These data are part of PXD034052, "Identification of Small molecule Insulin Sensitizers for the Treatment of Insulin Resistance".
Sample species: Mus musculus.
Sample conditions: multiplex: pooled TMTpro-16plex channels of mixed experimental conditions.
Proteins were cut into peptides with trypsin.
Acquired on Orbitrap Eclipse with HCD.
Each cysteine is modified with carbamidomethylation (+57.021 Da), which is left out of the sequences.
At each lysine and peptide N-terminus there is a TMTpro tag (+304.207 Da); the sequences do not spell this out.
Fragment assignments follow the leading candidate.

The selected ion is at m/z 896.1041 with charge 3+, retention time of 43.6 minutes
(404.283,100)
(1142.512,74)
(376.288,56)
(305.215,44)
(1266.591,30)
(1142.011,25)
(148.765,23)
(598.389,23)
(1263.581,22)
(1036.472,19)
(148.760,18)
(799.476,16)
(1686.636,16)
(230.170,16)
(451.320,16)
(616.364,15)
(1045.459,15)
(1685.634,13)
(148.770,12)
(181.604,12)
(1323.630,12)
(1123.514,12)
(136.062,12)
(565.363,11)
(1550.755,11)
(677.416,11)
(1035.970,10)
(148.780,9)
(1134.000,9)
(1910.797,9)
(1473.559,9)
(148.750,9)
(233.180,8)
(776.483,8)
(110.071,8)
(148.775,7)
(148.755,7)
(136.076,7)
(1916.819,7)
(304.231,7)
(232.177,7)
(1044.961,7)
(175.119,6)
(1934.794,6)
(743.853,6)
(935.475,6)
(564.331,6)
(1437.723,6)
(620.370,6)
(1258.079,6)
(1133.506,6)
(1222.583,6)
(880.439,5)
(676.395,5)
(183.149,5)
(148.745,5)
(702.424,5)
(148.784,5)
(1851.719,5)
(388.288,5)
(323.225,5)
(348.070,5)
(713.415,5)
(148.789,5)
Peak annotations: [(451.320, "y1 +K"), (598.389, "y2 +F"), (1123.514, "y7"), (1222.583, "y8 +V"), (1323.630, "y9 +T"), (1550.755, "y11 +NI"), (1035.970, "y15^2+"), (1142.011, "y17^2+ +PD"), (404.283, "b1 +V"), (616.364, "b3 +PD"), (1133.506, "y17-17^2+"), (376.288, "a1"), (305.215, "tag ion"), (1036.472, "y15^2+ M+1"), (1134.000, "y17-17^2+ M+1")]
Peptide call: VPDSCCINITVGCGNDFK + a sodium ion in place of a proton (+21.982 Da) (site open) - 40%
Neutral mass: 2685.290 Da